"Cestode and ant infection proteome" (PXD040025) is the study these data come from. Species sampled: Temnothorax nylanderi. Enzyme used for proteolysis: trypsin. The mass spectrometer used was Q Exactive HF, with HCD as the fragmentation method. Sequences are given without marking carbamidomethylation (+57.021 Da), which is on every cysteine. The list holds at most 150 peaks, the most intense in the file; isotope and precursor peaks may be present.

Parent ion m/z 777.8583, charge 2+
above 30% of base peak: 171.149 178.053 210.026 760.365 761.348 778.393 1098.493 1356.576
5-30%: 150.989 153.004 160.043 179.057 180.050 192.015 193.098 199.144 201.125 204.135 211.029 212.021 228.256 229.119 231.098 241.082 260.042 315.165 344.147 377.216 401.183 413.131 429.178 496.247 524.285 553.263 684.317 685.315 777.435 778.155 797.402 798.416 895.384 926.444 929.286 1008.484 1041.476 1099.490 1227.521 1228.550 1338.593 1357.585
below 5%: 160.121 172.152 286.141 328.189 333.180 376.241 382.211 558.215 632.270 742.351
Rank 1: VVEEGDELCFTTR, 99%
Mods: only the fixed ones
Error: -0.7 ppm
Bonds covered: 9 of 12
From protein: Vitellogenin (DBV15_01195, A0A4S2JB42)
Residues whose order the peaks leave open: T11-R13
Annotated peaks: 171.149 [a2] | 172.152 [a2+i] | 199.144 [b2] | 328.189 [b3] | 377.216 [y3] | 496.247 [b5-H2O] | 524.285 [y4] | 684.317 [y5] | 685.315 [y5+i] | 797.402 [y6] | 926.444 [y7] | 1041.476 [y8] | 1098.493 [y9] | 1099.490 [y9+i] | 1356.576 [y11] | 1357.585 [y11+i]